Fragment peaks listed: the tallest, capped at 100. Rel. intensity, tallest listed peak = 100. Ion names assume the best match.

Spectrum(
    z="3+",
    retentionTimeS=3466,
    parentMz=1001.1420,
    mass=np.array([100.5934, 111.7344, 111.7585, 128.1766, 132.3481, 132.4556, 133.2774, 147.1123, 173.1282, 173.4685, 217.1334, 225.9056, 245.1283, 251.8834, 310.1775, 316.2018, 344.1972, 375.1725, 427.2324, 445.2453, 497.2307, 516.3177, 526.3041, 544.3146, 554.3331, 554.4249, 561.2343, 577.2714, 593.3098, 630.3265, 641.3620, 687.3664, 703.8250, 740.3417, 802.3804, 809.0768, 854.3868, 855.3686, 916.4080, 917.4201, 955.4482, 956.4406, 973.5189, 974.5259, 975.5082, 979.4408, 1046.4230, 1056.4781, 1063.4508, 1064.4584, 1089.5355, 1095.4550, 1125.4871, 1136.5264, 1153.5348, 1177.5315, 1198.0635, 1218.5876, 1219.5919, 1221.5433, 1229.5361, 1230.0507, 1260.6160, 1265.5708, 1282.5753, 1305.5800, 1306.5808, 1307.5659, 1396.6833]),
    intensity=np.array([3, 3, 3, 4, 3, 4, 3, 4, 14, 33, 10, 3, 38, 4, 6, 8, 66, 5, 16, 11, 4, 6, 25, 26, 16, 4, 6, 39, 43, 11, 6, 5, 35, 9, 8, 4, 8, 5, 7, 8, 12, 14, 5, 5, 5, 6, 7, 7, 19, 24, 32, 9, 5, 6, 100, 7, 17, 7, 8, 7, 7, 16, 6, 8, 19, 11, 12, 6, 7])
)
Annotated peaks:
y1	147.11
y2	310.18
y4	593.31
y5	740.34
y6	854.39
y7	955.45
y8	1056.48
y9	1153.53
y9++	577.27
y10	1282.58
y21++	1229.54
b4	445.25
b5	544.31
b6	641.36
y9-CH4SO	1089.54
y9-NH3	1136.53
y10-NH3	1265.57
b4-H2O	427.23
b5-H2O	526.30
a2	173.13
a5	516.32
int PF-CO	217.13
int PF	245.13
int VPF	344.20
int NM(+15.99)I	375.17
int PFVPI	554.33
int PTTNM(+15.99)	561.23
int PISGFQ	630.33
Peptide call: TVPFVPISGFQGDNM(+15.99)IEPTTNM(+15.99)PWYK - 0.90
PTMs: oxidation on M15 and oxidation on M22
Monoisotopic mass: 3000.4038 Da
Precursor mass error: +0.1 ppm
Cleavages seen: 12 of 25
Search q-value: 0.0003
Order not fixed by the main ion series: T1-F4, I7-I16, P23-W24

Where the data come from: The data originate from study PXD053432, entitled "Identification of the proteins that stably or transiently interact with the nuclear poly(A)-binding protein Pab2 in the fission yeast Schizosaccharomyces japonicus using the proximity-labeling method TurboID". Taxon: Schizosaccharomyces japonicus. Sample details: material: vegetative cells; genotype: Pab2-TurboID fusion; treatment: bait: Pab2-TurboID proximity labeling; extract: streptavidin enrichment of biotinylated proteins. Proteolytic enzyme: trypsin. Fragmentation: HCD; instrument: Orbitrap Fusion.